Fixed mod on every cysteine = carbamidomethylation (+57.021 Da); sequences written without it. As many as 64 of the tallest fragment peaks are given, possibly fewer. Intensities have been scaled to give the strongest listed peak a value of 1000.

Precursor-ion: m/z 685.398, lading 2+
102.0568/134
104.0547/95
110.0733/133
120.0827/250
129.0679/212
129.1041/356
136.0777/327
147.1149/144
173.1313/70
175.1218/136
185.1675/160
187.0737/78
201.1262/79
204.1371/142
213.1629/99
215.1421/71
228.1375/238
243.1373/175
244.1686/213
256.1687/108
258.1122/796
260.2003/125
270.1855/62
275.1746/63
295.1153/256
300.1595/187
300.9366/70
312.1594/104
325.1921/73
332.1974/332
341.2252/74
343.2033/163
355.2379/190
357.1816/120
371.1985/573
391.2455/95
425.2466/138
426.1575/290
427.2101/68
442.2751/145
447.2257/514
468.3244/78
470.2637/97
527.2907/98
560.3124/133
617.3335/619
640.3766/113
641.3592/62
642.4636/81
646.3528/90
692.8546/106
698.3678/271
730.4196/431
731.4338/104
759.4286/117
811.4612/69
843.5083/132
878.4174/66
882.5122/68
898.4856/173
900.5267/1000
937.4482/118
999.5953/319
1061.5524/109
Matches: {"AGELVGLIGLN(deam)GAGK": "confident"}
Elemental formula: C60H104N16O20; Theoretical neutral mass: 1368.7613 Da; Intensity explained: 63%; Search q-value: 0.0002
Assigned peaks: 102.0568 imm. E, 129.0679 b2, 129.1041 y1-H2O, 147.1149 y1, 185.1675 internal-LV-CO, 187.0737 internal-GE, 204.1371 y2, 213.1629 internal-LV, 215.1421 internal-EL-CO, 243.1373 internal-EL, 258.1122 b3, 270.1855 internal-LVG, 275.1746 y3, 300.1595 internal-GEL, 332.1974 y4, 341.2252 internal-GLIG, 343.2033 a4, 357.1816 internal-LN(deam)GA, 371.1985 b4, 442.2751 a5, 447.2257 y5, 470.2637 b5, 527.2907 b6, 560.3124 y6, 617.3335 y7, 640.3766 b7, 641.3592 y14-NH3^2+, 730.4196 y8, 843.5083 y9, 900.5267 y10, 999.5953 y11

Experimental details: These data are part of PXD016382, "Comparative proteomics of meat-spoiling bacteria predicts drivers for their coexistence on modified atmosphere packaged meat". Sample conditions: material: bacterial cells; medium: meat simulation medium; time: exponential growth phase. Digested with trypsin. Tandem mass spectra were obtained on Q Exactive HF-X by means of HCD fragmentation.